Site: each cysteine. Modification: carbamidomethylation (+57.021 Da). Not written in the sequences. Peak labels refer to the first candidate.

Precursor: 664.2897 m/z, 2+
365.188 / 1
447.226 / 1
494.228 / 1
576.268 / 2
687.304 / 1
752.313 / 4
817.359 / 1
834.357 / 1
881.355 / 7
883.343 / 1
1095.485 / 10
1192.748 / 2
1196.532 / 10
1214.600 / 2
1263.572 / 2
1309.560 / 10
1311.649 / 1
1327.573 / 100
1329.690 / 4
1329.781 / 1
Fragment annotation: y3+ (365.188); b3+ (447.226); y4+ (494.228); b4+ (576.268); b5-H2O+ (687.304); y6+ (752.313); y7-CH4SO+ (817.359); b6+ (834.357); y7+ (881.355); y8+ (1095.485); y9+ (1196.532); precursor+ (1327.573)
Peptide matches:
  MTK(hib)EEEEAM(ox)K, highly likely, 90%
Modified residues: hydroxyisobutyrylation on K3 and oxidation on M9; Intensity explained: 86%; Protein: Sodium/glucose cotransporter 1 (Slc5a1, Q8C3K6); Location: 621-630; Species: Mus musculus; Neutral mass: 1326.565 Da; Order taken from the database: A8-K10

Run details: Organism of origin: Mus musculus. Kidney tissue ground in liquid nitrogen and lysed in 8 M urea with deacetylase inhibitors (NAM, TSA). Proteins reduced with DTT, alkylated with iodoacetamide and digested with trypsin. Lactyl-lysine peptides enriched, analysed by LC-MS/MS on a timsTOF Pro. Experimental condition: material: kidney. Cleavage enzyme: trypsin. Source instrument: timsTOF Pro. The peak lists were processed by MaxQuant, which moves fragments of known charge to their 1+ m/z.